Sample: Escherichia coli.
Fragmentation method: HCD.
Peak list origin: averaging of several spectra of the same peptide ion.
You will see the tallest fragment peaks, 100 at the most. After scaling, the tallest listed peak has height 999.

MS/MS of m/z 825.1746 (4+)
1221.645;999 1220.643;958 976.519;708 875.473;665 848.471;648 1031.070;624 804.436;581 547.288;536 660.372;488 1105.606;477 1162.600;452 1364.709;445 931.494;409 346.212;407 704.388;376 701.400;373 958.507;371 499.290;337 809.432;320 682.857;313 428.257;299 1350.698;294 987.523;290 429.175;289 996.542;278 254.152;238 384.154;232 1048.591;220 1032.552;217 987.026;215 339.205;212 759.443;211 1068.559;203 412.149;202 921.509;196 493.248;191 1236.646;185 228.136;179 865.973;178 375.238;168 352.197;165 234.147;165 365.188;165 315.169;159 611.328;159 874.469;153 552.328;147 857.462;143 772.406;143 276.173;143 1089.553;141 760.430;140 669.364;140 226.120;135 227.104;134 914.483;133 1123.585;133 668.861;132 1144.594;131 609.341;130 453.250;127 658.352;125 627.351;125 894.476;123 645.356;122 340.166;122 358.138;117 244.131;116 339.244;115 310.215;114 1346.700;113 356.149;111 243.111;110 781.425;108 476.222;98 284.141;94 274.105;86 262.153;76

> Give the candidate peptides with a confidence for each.
FKKPWYQGDTIPVGIGQGYWTATPIQMSK (firm, 99%)

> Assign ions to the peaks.
228.136: int. GIG
234.147: y2
243.111: int. GQG
254.152: int. PVG
274.105: int. GDT
276.173: b2
310.215: int. IPV
339.205: int. PIQ
352.197: y6²⁺
365.188: y3
476.222: y4-NH3
493.248: y4
658.352: b18³⁺
682.857: b11²⁺
772.406: b13-NH3²⁺
804.436: y7
809.432: b14²⁺
857.462: y8-H2O
865.973: b15²⁺
875.473: y8
894.476: b16²⁺
958.507: b17²⁺
976.519: y9
987.026: b18²⁺
987.523: b18²⁺ iso1
1068.559: b19²⁺
1144.594: y10-H2O
1162.600: y10
1346.700: b24²⁺
1364.709: b11

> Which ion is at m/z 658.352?
Ion: b18³⁺. m/z: 658.352. Corresponds to the first 18 residues (FKKPWYQGDTIPVGIGQG), charge 3+.

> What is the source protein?
Peptidoglycan D,D-transpeptidase MrdA (mrdA, P0AD65), residues 439 to 467.

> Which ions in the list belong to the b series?
b2, b11, b14, b15, b16, b17, b18, b19 and b24.

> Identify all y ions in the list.
y2, y3, y4, y6, y7, y8, y9 and y10.